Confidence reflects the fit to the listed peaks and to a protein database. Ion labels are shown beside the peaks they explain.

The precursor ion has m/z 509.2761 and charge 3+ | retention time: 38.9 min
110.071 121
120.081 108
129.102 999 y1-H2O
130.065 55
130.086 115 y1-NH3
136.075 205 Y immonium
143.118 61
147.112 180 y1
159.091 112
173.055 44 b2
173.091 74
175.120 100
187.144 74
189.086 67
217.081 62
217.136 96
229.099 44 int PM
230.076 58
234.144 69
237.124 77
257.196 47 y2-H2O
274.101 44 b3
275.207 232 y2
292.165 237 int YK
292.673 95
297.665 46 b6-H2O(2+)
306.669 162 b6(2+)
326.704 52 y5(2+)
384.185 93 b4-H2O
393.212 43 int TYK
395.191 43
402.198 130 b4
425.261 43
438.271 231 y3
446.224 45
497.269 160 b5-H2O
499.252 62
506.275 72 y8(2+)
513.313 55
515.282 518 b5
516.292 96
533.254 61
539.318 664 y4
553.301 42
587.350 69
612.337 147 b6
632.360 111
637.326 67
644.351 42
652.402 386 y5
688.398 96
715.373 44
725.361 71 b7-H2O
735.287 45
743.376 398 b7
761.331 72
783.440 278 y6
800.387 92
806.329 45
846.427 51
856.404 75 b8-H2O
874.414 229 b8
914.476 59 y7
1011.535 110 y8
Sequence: DGTKIPMMITYKK (0.99)
Modifications: none
Precursor error: +1.4 ppm
Share of listed intensity explained: 72%
Backbone bonds with an ion: 11 of 12
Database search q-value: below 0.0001
Precursor neutral mass: 1524.806 Da

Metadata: The sample comes from Maribacter sp. MAR_2009_72. Conditions of this sample: strain: MAR_2009_72 (DSM 29384); material: cells; medium: HaHa_100V with 0.3 g/L casamino acids; treatment: galactose; dose: 2 g/L; time: harvest at OD600 0.25. Cleavage enzyme: trypsin. The instrument in this experiment was Q Exactive HF; ions were fragmented by HCD.